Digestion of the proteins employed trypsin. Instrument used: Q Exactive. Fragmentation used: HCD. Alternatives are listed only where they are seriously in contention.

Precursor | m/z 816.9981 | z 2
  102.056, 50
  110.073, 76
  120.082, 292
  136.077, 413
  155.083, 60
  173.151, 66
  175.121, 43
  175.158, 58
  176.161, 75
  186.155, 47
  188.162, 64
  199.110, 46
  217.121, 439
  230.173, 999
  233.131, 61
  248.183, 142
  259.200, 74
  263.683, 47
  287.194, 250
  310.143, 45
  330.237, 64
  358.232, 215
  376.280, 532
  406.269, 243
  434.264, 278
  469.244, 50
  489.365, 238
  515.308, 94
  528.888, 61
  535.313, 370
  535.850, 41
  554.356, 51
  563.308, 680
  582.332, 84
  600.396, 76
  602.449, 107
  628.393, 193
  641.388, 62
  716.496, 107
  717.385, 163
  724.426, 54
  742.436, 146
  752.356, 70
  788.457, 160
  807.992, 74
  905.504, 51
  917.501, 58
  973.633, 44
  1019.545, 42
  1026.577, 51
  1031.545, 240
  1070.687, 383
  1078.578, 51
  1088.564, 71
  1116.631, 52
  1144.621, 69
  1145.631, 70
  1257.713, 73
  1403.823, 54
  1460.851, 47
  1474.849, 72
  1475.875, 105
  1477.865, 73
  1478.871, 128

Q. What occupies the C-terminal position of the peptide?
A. Lysine, K.

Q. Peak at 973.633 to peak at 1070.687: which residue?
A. A difference of 97.054 is observed; it matches proline (P), residue mass 97.053.

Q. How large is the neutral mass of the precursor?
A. Computed: 1631.982 Da. Method: (m/z − 1.00728) × 2.

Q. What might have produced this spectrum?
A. [TMT6plex]-GFEPGVTNILK[TMT6plex] (99%)

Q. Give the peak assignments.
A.
102.056  immonium E
120.082  immonium F
155.083  internal PG
230.173  tag ion
259.200  a1
287.194  b1
376.280  y1
406.269  a2
434.264  b2
469.244  internal PGVTN
489.365  y2
535.313  a3
535.850  y8²⁺
563.308  b3
582.332  internal PGVTNI
602.449  y3
716.496  y4
717.385  b5
807.992  precursor-H2O²⁺
917.501  b7
973.633  y7
1031.545  b8
1070.687  y8
1116.631  a9
1144.621  b9
1145.631  b9+i
1257.713  b10

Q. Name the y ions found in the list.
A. y1, y2, y3, y4, y7 and y8.

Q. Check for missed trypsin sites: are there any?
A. None.

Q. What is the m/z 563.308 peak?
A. That peak, m/z 563.308, is b3: the first 3 residues (GFE), charge 1+.

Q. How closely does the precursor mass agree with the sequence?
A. Compared with the calculated m/z (816.9899), the error amounts to +10.0 ppm.